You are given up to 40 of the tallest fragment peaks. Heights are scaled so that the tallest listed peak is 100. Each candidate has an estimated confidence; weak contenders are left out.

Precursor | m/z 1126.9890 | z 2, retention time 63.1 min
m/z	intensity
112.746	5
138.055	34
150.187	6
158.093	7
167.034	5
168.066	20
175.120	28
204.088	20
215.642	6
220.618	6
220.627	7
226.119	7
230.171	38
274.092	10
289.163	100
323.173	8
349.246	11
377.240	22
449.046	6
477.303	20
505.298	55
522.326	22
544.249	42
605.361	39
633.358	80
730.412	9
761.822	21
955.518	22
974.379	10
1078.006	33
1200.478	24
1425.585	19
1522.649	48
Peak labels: 175.120 -> y1, 289.163 -> y3, 377.240 -> b1, 505.298 -> b2, 633.358 -> b3, 730.412 -> b4, 955.518 -> b6, 158.093 -> y1-NH3, 544.249 -> y6-H3PO4, 974.379 -> y10-H3PO4, 1200.478 -> y12-H3PO4, 1425.585 -> y14-H3PO4, 1522.649 -> y15-H3PO4, 761.822 -> y15-H3PO4^2, 349.246 -> a1, 477.303 -> a2, 605.361 -> a3, 1078.006 -> precursor-H3PO4^2, 226.119 -> int QP, 323.173 -> int QPP, 230.171 -> cleaved tag
Matches:
1. [TMT6plex]-FQQPPQPEGEEDAS[Phospho]DGGR, confident, 99%
Precursor mass error: +2.2 ppm | Matched intensity: 81% | Bond coverage: 7 of 17 | Source protein: RNA cytosine C(5)-methyltransferase NSUN2 (Nsun2, Q1HFZ0) | Location: 10-27 | Organism: Mus musculus | Precursor neutral mass: 2251.963 Da | Stretches of unproven order: P5-Q6, P7-D15

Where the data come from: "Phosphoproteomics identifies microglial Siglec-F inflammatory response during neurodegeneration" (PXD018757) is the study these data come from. Origin (species): Mus musculus. Sample details: method: TMT labelled, phosphopeptide enrichment, LC-MS/MS. Digestion: trypsin. Ion dissociation was performed by HCD.